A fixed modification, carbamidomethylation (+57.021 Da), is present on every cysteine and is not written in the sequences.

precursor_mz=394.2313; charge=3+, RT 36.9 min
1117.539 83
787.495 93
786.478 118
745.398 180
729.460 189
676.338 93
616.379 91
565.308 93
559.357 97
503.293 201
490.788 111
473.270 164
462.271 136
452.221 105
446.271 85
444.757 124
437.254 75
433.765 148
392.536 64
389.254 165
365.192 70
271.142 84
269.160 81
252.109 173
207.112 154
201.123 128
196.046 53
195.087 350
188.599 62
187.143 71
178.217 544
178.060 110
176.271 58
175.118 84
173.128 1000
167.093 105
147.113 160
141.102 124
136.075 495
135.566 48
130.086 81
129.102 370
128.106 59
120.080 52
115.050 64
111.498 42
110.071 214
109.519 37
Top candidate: SLGHGLINK(gg)K
Confidence: 99%
Lower-ranked matches: nothing close
Molecular formula: C51H89N17O15 | Calculated mass: 1179.6724 Da | Protein's organism: Homo sapiens | Precursor neutral mass: 1179.672 Da | Order taken from the database: S1-L2
Fragment matches: 110.071 [H immonium], 129.102 [y1-H2O], 130.086 [y1-NH3], 147.113 [y1], 173.128 [a2], 201.123 [b2], 252.109 [internal-GHG], 365.192 [internal-LGHG], 389.254 [y2], 452.221 [b5], 462.271 [y7++], 490.788 [y8++], 503.293 [y3], 565.308 [b6], 616.379 [y4], 729.460 [y5], 786.478 [y6]

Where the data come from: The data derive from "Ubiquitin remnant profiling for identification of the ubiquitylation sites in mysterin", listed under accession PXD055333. Taxonomy: Homo sapiens. Experimental condition: strain: HEK293T; material: cells; genotype: mysterin RING finger mutant (H4014N) overexpression; extract: K-ε-GG ubiquitin remnant peptide enrichment. The proteins underwent trypsin digestion. Instrument: Orbitrap Fusion Lumos (fragmentation by HCD).